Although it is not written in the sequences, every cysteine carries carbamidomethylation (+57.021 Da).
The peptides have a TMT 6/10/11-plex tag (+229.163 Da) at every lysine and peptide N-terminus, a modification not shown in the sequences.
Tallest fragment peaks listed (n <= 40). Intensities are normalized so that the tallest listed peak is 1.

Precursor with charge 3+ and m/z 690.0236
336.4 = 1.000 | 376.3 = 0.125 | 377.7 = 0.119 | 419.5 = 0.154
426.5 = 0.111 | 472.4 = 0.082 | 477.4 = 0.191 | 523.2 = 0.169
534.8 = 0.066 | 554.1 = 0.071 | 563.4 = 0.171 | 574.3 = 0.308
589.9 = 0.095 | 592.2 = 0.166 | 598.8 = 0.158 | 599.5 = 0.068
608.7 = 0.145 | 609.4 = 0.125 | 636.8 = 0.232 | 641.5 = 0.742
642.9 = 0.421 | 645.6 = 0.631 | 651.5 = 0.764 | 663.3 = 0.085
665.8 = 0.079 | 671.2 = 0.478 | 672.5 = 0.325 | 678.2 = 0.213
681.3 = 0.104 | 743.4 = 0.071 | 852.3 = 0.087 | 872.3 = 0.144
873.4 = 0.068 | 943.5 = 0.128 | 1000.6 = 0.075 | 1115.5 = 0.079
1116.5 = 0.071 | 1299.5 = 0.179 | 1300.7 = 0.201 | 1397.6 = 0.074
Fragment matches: y4(2+) = 336.4 | y4 = 671.2 | y3 = 574.3 | y2 or y6(2+) = 477.4 | b11-98 = 1299.5 | y8(2+) = 563.4 | y9(2+) = 598.8 | b10(2+) = 608.7 | b6 = 872.3 | b7 = 943.5 | y1 = 376.3 | y5-98(2+) = 377.7 | y9-18(2+) = 589.9 | y5 = 852.3 | y10(2+) = 663.3 | b7(2+) = 472.4 | b9 = 1115.5 | b8 = 1000.6 | b11 = 1397.6 | b5 = 743.4 | y8-18(2+) = 554.1 | b9 isotope = 1116.5 | b6 isotope = 873.4 | y7(2+) = 534.8
Likeliest peptide: VLDSVEAGDTT(ph)PPTK - confident
Calculated monoisotopic mass: 2067.0543 Da | Precursor error: -2.6 ppm | Cleavages seen: 9 of 14 | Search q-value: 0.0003 | Order not shown by the fragments: V1-V5, P13-T14

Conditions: Sample source (organism): Homo sapiens. The digest was prepared with trypsin. Peptides were fragmented with CID and the spectra were recorded on Orbitrap Fusion Lumos. Expect fragment mass errors of up to 0.5 m/z.